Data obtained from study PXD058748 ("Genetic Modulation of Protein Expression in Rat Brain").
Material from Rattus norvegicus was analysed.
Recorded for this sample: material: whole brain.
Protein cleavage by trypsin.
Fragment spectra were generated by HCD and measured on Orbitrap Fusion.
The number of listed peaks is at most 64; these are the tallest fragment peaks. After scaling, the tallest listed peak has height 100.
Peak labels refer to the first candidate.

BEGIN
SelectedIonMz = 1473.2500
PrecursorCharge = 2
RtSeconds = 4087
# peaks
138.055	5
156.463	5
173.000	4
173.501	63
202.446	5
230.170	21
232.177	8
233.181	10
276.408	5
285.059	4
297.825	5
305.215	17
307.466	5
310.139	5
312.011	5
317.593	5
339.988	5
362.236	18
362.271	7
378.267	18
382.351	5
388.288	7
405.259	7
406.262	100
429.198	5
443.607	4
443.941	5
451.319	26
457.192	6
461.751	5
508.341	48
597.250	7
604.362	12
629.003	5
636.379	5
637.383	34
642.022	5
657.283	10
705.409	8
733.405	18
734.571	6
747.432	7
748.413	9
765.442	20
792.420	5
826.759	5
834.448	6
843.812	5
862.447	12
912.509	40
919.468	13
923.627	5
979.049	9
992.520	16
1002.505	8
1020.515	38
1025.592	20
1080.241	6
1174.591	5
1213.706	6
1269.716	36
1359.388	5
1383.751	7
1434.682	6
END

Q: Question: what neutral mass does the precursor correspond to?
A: Evaluating 2 × (m/z − 1.00728) gives 2944.485 Da.

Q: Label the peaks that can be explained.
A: 305.215 intact tag, 378.267 a1, 406.262 b1, 451.319 y1, 457.192 internal PTEE, 508.341 y2, 604.362 b3, 637.383 y3, 657.283 internal PTSEQN, 705.409 a4, 733.405 b4, 747.432 y4-H2O, 748.413 y4-NH3, 765.442 y4, 834.448 a5, 862.447 b5, 912.509 y5, 919.468 b6, 992.520 a7, 1002.505 b7-H2O, 1020.515 b7, 1025.592 y6, 1269.716 y8, 1383.751 y9, 1434.682 b11

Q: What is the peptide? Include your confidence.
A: (+304.21)-TPTEEGTPTSEQNPFLFQEGK(+304.21) 0.99

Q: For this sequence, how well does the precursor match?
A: A theoretical m/z of 1473.2548 puts the error at -3.3 ppm.

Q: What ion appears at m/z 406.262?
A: That's b1 at m/z 406.262, in other words the first residue (T), charge 1+.